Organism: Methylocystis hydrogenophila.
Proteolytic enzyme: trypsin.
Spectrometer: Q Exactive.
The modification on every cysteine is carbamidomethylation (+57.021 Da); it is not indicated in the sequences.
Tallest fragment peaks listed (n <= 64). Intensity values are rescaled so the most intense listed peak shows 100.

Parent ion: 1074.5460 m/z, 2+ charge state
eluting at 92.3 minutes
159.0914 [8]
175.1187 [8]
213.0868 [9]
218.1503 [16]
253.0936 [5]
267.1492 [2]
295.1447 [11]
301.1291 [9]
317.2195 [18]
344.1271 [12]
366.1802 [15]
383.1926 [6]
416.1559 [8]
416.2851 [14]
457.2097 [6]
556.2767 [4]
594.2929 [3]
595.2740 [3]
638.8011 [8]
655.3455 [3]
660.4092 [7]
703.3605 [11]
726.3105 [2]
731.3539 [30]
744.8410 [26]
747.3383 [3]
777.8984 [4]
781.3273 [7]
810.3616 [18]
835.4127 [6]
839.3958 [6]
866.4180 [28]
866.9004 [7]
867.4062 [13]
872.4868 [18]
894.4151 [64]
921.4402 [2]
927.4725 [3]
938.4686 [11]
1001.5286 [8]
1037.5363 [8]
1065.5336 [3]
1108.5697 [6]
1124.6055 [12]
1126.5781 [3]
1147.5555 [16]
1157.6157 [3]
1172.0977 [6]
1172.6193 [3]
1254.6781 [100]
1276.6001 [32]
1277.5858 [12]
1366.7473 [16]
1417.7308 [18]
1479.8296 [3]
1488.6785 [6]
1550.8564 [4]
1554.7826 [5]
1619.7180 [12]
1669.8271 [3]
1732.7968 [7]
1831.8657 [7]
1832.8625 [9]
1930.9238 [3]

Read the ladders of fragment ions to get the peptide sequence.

The neutral mass calculated from the precursor m/z 1074.5460 and charge 2+ is 2147.077 Da.

Stepping through the y ions from the C-terminus, beginning from water plus a proton (19.018):
y2 218.1503: +199.1325 = possibly A + K (order not shown)
y3 317.2195: +99.0692 = V
y4 416.2851: +99.0656 = V
y6 660.4092: +244.1241 = possibly F + P, or L/I + M (order not shown)
y8 872.4868: +212.0776 = possibly D + P (order not shown)
y9 1001.5286: +129.0418 = E
y 1157.6157: +156.0871 = possibly R, or G + V (order not shown)
y 1254.6781: +97.0624 = P
y 1417.7308: +163.0527 = Y
y 1554.7826: +137.0518 = H
y 1669.8271: +115.0445 = D
Last y -> MH+ (whole peptide): 478.26 = unidentified residues

b series, N-terminal residue first, counted from a proton (1.007):
b2 295.1447: +294.1374 = a mass that would fit F + F
b3 366.1802: +71.0355 = A
b5 594.2929: +228.1127 = possibly D + L/I, or E + V, or M + P (order not shown)
b6 731.3539: +137.0610 = H
b7 894.4151: +163.0612 = Y
b 1147.5555: +253.1404 = possibly P + R (order not shown)
b 1276.6001: +129.0446 = E
b 1488.6785: +212.0784 = possibly D + P (order not shown)
b 1619.7180: +131.0395 = M
b 1732.7968: +113.0788 = L/I
b 1831.8657: +99.0689 = V
b 1930.9238: +99.0581 = V
From: last b ion; to: whole peptide (MH+ - H2O); difference: 199.15 = possibly A + K (order not shown)

Across the two ladders, b 366.1802 to the complement of y 1669.8271: 113.08 = L/I

So far the sequence reads [gap 294.1374]ALDHYP[gap 156.0871]E[gap 212.0784]MLVV[gap 199.1325], with masses in place of the unread parts. Any L could be I.

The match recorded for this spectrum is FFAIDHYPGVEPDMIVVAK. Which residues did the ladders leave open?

- FF: calculated 294.137, observed 294.1374
- GV: calculated 156.090, observed 156.0871
- PD: calculated 212.080, observed 212.0784
- AK: calculated 199.132, observed 199.1325
Total: 2147.076 Da calculated, 2147.077 Da from the precursor.

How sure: 0.99
Annotation: 213.0868: internal PD | 218.1503: y2 | 253.0936: internal DH | 267.1492: a2 | 295.1447: b2 | 301.1291: internal HY | 317.2195: y3 | 344.1271: internal PDM | 366.1802: b3 | 383.1926: internal PGVE | 416.1559: internal DHY | 416.2851: y4 | 457.2097: internal PDMI | 556.2767: internal PDMIV | 594.2929: b5 | 595.2740: internal PGVEPD | 638.8011: b11^2 | 655.3455: internal PDMIVV | 660.4092: y6 | 731.3539: b6 | 744.8410: b13^2 | 777.8984: y14^2 | 810.3616: b14^2 | 835.4127: y15^2 | 866.4180: a7 | 866.9004: b15^2 | 867.4062: b15^2+i | 872.4868: y8 | 894.4151: b7 | 927.4725: y17^2 | 1001.5286: y9 | 1065.5336: prec-H2O^2 | 1147.5555: b10 | 1157.6157: y11 | 1254.6781: y12 | 1276.6001: b11 | 1417.7308: y13 | 1488.6785: b13 | 1554.7826: y14 | 1619.7180: b14 | 1669.8271: y15 | 1732.7968: b15 | 1831.8657: b16 | 1832.8625: b16+i | 1930.9238: b17